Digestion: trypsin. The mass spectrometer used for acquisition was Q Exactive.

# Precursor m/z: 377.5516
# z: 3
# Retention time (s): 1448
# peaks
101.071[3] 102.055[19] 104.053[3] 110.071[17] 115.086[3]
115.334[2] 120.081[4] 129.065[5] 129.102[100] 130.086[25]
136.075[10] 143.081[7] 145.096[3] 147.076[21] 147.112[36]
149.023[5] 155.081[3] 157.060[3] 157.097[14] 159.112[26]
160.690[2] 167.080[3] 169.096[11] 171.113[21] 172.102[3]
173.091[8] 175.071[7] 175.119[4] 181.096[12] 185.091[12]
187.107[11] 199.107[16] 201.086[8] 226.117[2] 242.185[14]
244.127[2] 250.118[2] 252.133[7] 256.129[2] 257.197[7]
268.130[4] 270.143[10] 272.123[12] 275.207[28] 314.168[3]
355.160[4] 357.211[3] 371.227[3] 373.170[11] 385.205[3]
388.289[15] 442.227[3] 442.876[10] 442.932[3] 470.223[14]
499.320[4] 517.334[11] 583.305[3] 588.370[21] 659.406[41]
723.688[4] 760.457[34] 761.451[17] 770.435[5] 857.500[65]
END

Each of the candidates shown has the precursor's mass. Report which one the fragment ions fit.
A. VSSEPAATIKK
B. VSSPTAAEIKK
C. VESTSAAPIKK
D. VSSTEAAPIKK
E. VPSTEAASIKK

Option: B; peptide: VSSPTAAEIKK. The b and y ion matches total 5 for A, 9 for B, 3 for C, 5 for D and 4 for E.

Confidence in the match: almost certain, 99%
Fragment assignments: 102.055: immonium E, 115.086: int AA-CO, 129.102: y1-H2O, 130.086: y1-NH3, 143.081: int AA, 145.096: int TA-CO, 147.076: int SS-CO, 147.112: y1, 155.081: int TA-H2O, 157.060: int SS-H2O, 157.097: int SP-CO, 159.112: a2, 167.080: int SP-H2O, 169.096: b2-H2O, 171.113: int PT-CO, 173.091: int TA, 175.071: int SS, 181.096: int PT-H2O, 185.091: int SP, 187.107: b2, 199.107: int PT, 201.086: int AE, 226.117: int TAA-H2O, 242.185: int IK, 244.127: int TAA, 252.133: int PTA-H2O, 256.129: b3-H2O, 257.197: y2-H2O, 270.143: int PTA, 272.123: int SSP, 275.207: y2, 314.168: int AEI, 371.227: int EIK, 373.170: int SSPT, 385.205: int AAEI, 388.289: y3, 470.223: int PTAAE, 499.320: y4-H2O, 517.334: y4, 583.305: int PTAAEI, 588.370: y5, 659.406: y6, 760.457: y7, 857.500: y8